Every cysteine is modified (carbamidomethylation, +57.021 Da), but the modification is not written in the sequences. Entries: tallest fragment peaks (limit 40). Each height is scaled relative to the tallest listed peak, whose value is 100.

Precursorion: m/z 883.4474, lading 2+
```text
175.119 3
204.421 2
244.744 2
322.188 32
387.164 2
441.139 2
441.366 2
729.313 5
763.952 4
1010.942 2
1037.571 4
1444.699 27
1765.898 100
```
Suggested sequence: RDDNIDAGLFVLDFR [90%]
Mods: none
Calculated monoisotopic mass: 1764.8795 Da
Share of listed intensity explained: 39%
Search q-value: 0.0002
Species: Caenorhabditis elegans
Stretches of unproven order: R1-D3, N4-D6, A7-D13
Fragment matches: y1 +R 175.119, y2 +F 322.188, y9 1037.571, b3 +RDD 387.164, b6 +NID 729.313, b13 1444.699

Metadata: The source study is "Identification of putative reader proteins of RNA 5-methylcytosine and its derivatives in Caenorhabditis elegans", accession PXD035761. Sample organism: Caenorhabditis elegans. Conditions of this sample: material: whole worm lysate, RNA bait pulldown; time: gravid adult; medium: NGM plates with E. coli HB101. Cleaved with trypsin. Acquisition was done on Q Exactive. Where isotope peaks gave a fragment's charge, it was converted to its singly charged m/z.